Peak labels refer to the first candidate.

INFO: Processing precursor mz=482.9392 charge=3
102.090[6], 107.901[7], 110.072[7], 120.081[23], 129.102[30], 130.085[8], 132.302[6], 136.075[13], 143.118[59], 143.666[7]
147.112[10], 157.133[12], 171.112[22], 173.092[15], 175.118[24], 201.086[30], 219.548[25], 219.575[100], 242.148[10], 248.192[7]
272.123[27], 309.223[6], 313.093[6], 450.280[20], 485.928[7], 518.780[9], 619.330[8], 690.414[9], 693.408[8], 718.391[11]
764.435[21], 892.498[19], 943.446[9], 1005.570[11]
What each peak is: 120.081 imm(F); 143.118 a2; 171.112 b2; 175.118 y1; 242.148 b3; 272.123 AEA internal; 450.280 y3; 693.408 y5; 764.435 y6; 892.498 y7; 1005.570 y8
Best match: AVAEAIQAKDFKR
Chance of being right: 99%
Modified residues: none | Monoisotopic mass: 1445.7991 Da | Mass error: -2.3 ppm | Matched intensity: 41% | Protein: ATP-dependent 6-phosphofructokinase subunit beta (PFK2, P16862) | Residues: 540-552 | Protein's organism: Saccharomyces cerevisiae | Precursor neutral mass: 1445.796 Da

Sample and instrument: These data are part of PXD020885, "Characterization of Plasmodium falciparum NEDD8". The sample derives from Saccharomyces cerevisiae. Conditions of this sample: strain: BY4741; material: anti-HA immunoprecipitate of cell lysate; genotype: rub1 deletion expressing HA-tagged yeast Rub1; treatment: anti-HA immunoprecipitation; medium: YPD; extract: in-gel tryptic digest. Proteolytic enzyme: trypsin. Which instrument and fragmentation? Q Exactive HF and HCD.